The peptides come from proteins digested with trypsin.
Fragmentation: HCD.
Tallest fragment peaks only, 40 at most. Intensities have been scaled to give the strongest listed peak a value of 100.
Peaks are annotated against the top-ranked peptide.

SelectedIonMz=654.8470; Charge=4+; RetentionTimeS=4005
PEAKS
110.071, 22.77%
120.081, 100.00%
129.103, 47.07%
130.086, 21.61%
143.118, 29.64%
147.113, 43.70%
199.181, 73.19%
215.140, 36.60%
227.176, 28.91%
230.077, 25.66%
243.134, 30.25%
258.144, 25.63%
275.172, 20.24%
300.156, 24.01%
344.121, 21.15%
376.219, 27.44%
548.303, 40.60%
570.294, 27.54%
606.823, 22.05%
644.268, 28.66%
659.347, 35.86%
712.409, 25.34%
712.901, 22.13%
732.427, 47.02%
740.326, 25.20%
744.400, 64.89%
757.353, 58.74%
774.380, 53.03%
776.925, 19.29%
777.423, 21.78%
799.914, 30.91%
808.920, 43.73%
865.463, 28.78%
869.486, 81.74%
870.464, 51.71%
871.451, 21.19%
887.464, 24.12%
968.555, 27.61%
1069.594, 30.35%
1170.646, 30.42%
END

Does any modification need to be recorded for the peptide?
Yes, it bears oxidation on M13.

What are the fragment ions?
147.113 y1 +K, 275.172 y2 +Q, 376.219 y3 +T, 548.303 y5 +TA, 732.427 y7 +AI, 869.486 y8 +H, 968.555 y9 +V, 1069.594 y10 +T, 1170.646 y11 +T, 659.347 y12^2+ +M(+15.99), 744.400 y14^2+ +GL, 808.920 y15^2+ +E, 865.463 y16^2+ +I, 227.176 b2 +II, 570.294 b5 +NDN, 774.380 b7 +FG, 887.464 b8 +I, 129.103 y1-H2O, 130.086 y1-NH3, 258.144 y2-NH3, 776.925 y15-CH4SO^2+, 799.914 y15-H2O^2+, 757.353 b7-NH3, 199.181 a2, 215.140 internal IT, 230.077 internal ND, 243.134 internal IE, 300.156 internal IEG, 344.121 internal NDN, 110.071 immonium H, 120.081 immonium F, 777.423 y15-CH4SO^2+ isotope

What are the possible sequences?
{"IINDNFGIIEGLM(+15.99)TTVHAITATQK": 0.99}

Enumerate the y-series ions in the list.
y1, y2, y3, y5, y7, y8, y9, y10, y11, y12, y14, y15 and y16.